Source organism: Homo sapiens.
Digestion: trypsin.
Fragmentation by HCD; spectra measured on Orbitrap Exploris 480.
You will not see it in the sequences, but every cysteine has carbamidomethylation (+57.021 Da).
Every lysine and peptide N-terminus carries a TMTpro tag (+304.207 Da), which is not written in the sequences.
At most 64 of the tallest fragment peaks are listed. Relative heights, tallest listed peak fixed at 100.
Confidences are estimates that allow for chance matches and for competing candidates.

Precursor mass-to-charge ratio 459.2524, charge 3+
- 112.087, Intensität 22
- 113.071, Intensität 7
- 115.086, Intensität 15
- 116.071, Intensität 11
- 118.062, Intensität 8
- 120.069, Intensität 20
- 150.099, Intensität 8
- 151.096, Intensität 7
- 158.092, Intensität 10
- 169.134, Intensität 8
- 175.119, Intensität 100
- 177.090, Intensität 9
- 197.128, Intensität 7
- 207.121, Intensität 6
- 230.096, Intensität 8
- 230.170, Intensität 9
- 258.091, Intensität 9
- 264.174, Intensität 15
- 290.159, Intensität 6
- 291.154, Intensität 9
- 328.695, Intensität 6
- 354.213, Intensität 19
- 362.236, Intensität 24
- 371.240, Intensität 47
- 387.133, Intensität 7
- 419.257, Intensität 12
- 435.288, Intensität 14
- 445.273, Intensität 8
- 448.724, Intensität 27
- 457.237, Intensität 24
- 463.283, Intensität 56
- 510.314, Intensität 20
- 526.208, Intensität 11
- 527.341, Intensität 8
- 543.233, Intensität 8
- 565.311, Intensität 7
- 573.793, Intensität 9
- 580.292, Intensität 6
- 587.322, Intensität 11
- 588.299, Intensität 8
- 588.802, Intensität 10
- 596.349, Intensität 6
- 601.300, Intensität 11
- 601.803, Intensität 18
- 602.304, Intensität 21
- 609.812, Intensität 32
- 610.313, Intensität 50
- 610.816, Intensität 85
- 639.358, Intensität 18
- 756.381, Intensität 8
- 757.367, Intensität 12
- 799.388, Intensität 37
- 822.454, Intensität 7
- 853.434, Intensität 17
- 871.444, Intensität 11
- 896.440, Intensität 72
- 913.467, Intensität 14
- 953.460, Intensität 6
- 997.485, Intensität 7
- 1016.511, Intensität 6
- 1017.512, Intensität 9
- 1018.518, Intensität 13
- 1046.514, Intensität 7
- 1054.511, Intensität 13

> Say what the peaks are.
175.119: y1
896.440: y7-NH3
463.283: b2
371.240: y3
799.388: y6-NH3
448.724: y7-NH3++
457.237: y7++
362.236: b1
112.087: Imm-R-NH3
510.314: y4-NH3
354.213: y3-NH3
639.358: y5-NH3
264.174: y4++
435.288: a2
913.467: y7
158.092: y1-NH3
258.091: int(PC)
169.134: int(PV-CO)
543.233: int(PCER)
230.096: int(PC-CO)
527.341: y4
445.273: b2-H2O
197.128: int(PV)
387.133: int(PCE)
997.485: y8-NH3
328.695: y5++

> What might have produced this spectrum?
GTPCERPVR
Conf.: confident, 99%

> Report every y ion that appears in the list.
y1, y3, y4, y5 and y7.

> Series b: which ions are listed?
b1 and b2.